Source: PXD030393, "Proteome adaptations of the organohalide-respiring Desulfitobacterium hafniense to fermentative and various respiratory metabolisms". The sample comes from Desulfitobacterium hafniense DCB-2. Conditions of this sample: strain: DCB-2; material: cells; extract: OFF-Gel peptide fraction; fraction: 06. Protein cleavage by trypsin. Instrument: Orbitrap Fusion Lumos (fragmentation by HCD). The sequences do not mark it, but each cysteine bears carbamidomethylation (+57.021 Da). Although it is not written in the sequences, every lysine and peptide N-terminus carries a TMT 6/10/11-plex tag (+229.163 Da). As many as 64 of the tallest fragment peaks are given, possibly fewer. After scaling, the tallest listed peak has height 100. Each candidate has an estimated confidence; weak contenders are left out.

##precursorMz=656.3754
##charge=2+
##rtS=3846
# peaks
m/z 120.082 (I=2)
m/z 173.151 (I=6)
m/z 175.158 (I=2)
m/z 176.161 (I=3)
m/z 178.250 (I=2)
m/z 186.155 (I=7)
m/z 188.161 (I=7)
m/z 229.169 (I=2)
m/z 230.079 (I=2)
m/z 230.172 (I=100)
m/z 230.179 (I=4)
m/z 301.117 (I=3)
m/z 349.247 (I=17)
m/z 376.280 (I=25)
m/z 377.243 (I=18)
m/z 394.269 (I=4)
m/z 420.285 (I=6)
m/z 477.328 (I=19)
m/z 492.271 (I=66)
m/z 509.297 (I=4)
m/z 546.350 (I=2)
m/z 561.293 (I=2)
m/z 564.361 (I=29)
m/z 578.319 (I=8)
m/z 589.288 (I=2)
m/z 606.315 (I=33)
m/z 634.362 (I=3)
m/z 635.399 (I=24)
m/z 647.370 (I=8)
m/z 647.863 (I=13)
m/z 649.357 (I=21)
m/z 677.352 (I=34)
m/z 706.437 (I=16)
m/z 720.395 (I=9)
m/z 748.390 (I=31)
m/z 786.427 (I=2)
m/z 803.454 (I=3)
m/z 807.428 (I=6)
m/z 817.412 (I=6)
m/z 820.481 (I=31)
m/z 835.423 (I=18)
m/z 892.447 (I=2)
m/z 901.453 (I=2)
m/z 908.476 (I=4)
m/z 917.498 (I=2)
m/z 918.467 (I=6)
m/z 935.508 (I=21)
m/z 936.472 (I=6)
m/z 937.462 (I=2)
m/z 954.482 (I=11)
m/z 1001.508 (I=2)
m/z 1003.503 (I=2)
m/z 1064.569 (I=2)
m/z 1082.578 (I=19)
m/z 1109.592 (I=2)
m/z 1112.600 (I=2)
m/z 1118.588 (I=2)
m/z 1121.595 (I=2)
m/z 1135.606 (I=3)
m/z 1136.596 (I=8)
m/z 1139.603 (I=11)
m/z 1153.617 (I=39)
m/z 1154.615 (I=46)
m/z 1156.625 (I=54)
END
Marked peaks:
376.280	y1
477.328	y2
564.361	y3
635.399	y4
706.437	y5
820.481	y6
935.508	y7
377.243	b1
492.271	b2
606.315	b3
677.352	b4
748.390	b5
835.423	b6
936.472	b7
546.350	y3-H2O
803.454	y6-NH3
917.498	y7-H2O
589.288	b3-NH3
817.412	b6-H2O
918.467	b7-H2O
349.247	a1
578.319	a3
649.357	a4
720.395	a5
807.428	a6
908.476	a7
647.370	precursor-H2O 2+
647.863	precursor-NH3 2+
230.079	int. DN
301.117	int. DNA
120.082	F immonium
230.172	whole tag
Match: FDNAASTK
Conf.: 99%
Runners-up: none
Modifications: only the fixed ones | Chemical formula: C52[13C]8H96N12[15N]2O18 | Mass error: +9.6 ppm | Protein: 4Fe-4S ferredoxin, iron-sulfur binding (Dhaf_0257, B8G0Q6) | Protein's organism: Desulfitobacterium hafniense | Neutral mass: 1310.736 Da | Stretches of unproven order: none